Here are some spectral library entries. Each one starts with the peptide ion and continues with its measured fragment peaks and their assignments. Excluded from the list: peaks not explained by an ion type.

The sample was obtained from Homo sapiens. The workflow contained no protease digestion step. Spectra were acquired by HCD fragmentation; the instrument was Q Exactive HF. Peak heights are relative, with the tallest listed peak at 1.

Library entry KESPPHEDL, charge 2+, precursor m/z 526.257
84.081|1.000 "immonium K-NH3"
86.097|0.265 "immonium L/I"
102.055|0.114 "immonium E"
110.072|0.564 "immonium H"
132.102|0.314 "y1"
240.135|0.312 "b2-H2O"
241.119|0.134 "b2-NH3"
247.129|0.081 "y2"
258.145|0.134 "b2"
330.161|0.172 "b6-NH3^2"
338.675|0.341 "b6^2"
345.177|0.104 "b3"
394.683|0.098 "b7-NH3^2"
403.196|0.242 "b7^2"
442.230|0.327 "b4"
452.196|0.246 "b8-NH3^2"
460.710|0.449 "b8^2"
513.231|0.149 "y4"
517.249|0.085 "parent-H2O^2"
517.741|0.142 "parent-NH3^2"
576.243|0.109 "internal-PPHED"
610.284|0.250 "y5"
676.343|0.135 "b6"
707.337|0.672 "y6"
794.369|0.308 "y7"
905.399|0.129 "y8-H2O"
923.410|0.113 "y8"
Chance of being right: 99%

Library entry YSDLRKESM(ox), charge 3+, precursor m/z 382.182
84.045|0.018 "immonium E-H2O"
84.081|0.045 "immonium K-NH3"
86.097|0.064 "immonium L/I"
136.076|1.000 "immonium Y"
166.054|0.113 "y1"
189.087|0.029 "y2-CH4SO"
223.108|0.042 "a2"
253.086|0.045 "y2"
358.209|0.119 "y6-CH4SO^2"
390.208|0.266 "y6^2"
398.287|0.025 "internal-LRK"
415.722|0.027 "y7-CH4SO^2"
447.721|0.047 "y7^2"
459.239|0.172 "y8-CH4SO^2"
482.233|0.057 "y8-H2O^2"
491.238|0.320 "y8^2"
527.331|0.023 "internal-LRKE"
617.301|0.335 "b5-H2O"
649.305|0.066 "y5-NH3"
Chance of being right: 98%

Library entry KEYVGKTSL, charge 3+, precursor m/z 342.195
72.082|0.893 "immonium V"
74.061|0.040 "immonium T"
84.045|0.059 "immonium E-H2O"
84.082|0.520 "immonium K-NH3"
86.097|1.000 "immonium L/I"
101.108|0.047 "a1"
102.056|0.051 "immonium E"
132.102|0.379 "y1"
136.076|0.215 "immonium Y"
186.124|0.288 "internal-GK"
189.087|0.132 "internal-TS"
219.135|0.040 "y2"
240.135|0.176 "b2-H2O"
241.119|0.075 "b2-NH3"
258.145|0.157 "b2"
269.162|0.042 "internal-GKT-H2O"
287.172|0.088 "internal-GKT"
320.183|0.060 "y3"
374.204|0.092 "internal-GKTS"
403.199|0.201 "b3-H2O"
404.180|0.077 "b3-NH3"
421.209|0.530 "b3"
487.288|0.042 "y5-H2O"
505.299|0.356 "y5"
Chance of being right: 99%

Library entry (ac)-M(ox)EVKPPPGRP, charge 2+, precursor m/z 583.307
84.045|0.030 "immonium E-H2O"
84.082|0.098 "immonium K-NH3"
98.061|0.020 "y1-H2O"
102.056|0.059 "immonium E"
190.054|0.306 "b1"
201.124|0.070 "internal-EV-CO"
228.171|0.061 "internal-VK"
229.118|0.039 "internal-EV"
255.098|0.124 "b2-CH4SO"
310.680|0.107 "y6^2"
319.096|0.327 "b2"
354.167|0.050 "b3-CH4SO"
357.214|0.026 "internal-EVK"
374.727|0.078 "y7^2"
390.170|0.085 "a3"
418.164|0.099 "b3"
426.246|0.029 "y4"
488.782|0.018 "y9^2"
505.289|0.048 "internal-PPPGR"
523.300|0.125 "y5"
525.774|0.026 "b9^2"
551.307|0.249 "parent-CH4SO^2"
574.302|0.020 "parent-H2O^2"
579.314|0.024 "b5-CH4SO"
620.353|1.000 "y6"
748.449|0.160 "y7"
847.516|0.034 "y8"
976.559|0.033 "y9"
Chance of being right: 99%

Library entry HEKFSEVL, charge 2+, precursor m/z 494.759
72.082|0.840 "immonium V"
84.045|0.178 "immonium E-H2O"
84.081|0.485 "immonium K-NH3"
86.097|1.000 "immonium L/I"
102.056|0.197 "immonium E"
110.072|0.577 "immonium H"
120.081|0.297 "immonium F"
132.102|0.579 "y1"
189.087|0.120 "internal-SE-CO"
199.072|0.066 "internal-SE-H2O"
201.124|0.123 "internal-EV-CO"
217.082|0.147 "internal-SE"
229.119|0.093 "internal-EV"
231.171|0.241 "y2"
239.114|0.081 "a2"
249.099|0.067 "b2-H2O"
267.109|0.306 "b2"
370.673|0.208 "b6-H2O^2"
379.677|0.233 "b6^2"
395.205|0.081 "b3"
420.207|0.187 "b7-H2O^2"
429.212|0.334 "b7^2"
524.264|0.122 "b4-H2O"
740.340|0.099 "b6-H2O"
758.348|0.277 "b6"
857.415|0.073 "b7"
Chance of being right: 90%